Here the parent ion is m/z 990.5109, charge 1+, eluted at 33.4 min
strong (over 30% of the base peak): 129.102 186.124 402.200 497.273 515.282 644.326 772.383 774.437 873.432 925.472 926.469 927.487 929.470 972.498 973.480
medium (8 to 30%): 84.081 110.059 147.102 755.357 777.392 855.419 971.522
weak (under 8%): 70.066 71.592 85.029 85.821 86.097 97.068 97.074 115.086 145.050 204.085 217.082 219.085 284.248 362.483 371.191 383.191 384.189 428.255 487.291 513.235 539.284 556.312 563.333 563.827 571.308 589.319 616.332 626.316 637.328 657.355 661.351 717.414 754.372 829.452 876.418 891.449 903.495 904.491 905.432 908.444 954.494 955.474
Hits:
- SEGKLEQTV 0.99
Modified residues: none | Formula: C41H71N11O17 | Calculated monoisotopic mass: 989.5029 Da | Error: +0.7 ppm | Intensity explained: 62% | Cleavages seen: 7 of 8 | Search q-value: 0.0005 | Source protein: Peroxynitrite isomerase THAP4 (THAP4, Q8WY91) | Taxon: Homo sapiens | Order not shown by the fragments: S1-E2
What each peak is:
84.081	K-NH3 immonium
86.097	L/I immonium
186.124	int(GK)
217.082	b2
371.191	int(LEQ)
384.189	b4-H2O
402.200	b4
487.291	a5
497.273	b5-H2O
515.282	b5
571.308	y5-H2O
589.319	y5
616.332	a6
626.316	b6-H2O
644.326	b6
717.414	y6
754.372	b7-H2O
755.357	b7-NH3
772.383	b7
774.437	y7
855.419	b8-H2O
873.432	b8
972.498	precursor-H2O
973.480	precursor-NH3

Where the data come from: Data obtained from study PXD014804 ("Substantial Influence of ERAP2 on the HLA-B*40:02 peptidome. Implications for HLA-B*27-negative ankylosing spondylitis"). organism=Homo sapiens. Experimental condition: strain: HMy2.C1R transfected with HLA-B*40:02; material: B lymphoblastoid cells; extract: HLA class I-bound peptides (W6/32 immunoaffinity, acid elution). No enzymatic digestion preceded the measurement of these peptides. Precursors were fragmented using HCD; instrument: Q Exactive.